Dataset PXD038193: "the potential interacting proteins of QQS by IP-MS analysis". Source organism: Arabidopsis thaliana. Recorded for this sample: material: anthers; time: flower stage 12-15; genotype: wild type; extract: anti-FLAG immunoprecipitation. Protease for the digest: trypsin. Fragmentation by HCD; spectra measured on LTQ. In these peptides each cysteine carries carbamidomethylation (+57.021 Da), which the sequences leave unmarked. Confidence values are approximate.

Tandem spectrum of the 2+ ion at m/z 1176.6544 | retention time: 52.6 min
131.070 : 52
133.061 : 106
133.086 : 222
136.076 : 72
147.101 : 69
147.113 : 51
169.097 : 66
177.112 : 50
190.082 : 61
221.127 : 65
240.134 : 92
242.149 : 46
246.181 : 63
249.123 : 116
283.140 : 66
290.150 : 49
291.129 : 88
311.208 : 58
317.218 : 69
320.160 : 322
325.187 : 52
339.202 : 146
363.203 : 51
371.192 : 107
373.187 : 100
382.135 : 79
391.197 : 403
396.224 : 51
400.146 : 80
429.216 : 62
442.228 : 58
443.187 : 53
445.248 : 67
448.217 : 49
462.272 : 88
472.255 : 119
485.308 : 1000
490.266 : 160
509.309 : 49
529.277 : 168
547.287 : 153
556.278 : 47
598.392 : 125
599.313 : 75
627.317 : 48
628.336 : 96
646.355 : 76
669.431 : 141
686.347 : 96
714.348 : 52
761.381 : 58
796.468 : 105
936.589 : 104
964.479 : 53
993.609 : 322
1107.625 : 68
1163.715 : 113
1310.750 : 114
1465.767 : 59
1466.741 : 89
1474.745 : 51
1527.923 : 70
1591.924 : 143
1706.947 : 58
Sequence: TFAAVGVDPAIM(ox)GIGPAVAIPAAVK
Confidence: 99%
Molecular formula: C108H178N26O30S
Calculated mass: 2351.2923 Da
Precursor error: +0.8 ppm
Cleavages seen: 17 of 24
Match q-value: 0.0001
Observed mass: 2351.294 Da
Identified fragments: {"147.113": "y1", "169.097": "int. PA", "221.127": "a2", "240.134": "int. PAA", "242.149": "int. AAV", "246.181": "y2", "249.123": "b2", "290.150": "int. FAA", "317.218": "y3", "320.160": "b3", "325.187": "int. GIGP", "339.202": "int. IGPA", "363.203": "a4", "371.192": "int. VGVD", "373.187": "b4-18", "391.197": "b4", "429.216": "int. PAIM(ox)", "462.272": "a5", "472.255": "b5-18", "485.308": "y5", "490.266": "b5", "529.277": "b6-18", "547.287": "b6", "598.392": "y6", "646.355": "b7", "669.431": "y7", "761.381": "b8", "796.468": "y17^2", "936.589": "y10", "993.609": "y11", "1163.715": "y13", "1310.750": "y14", "1527.923": "y17-64", "1591.924": "y17", "1706.947": "y18"}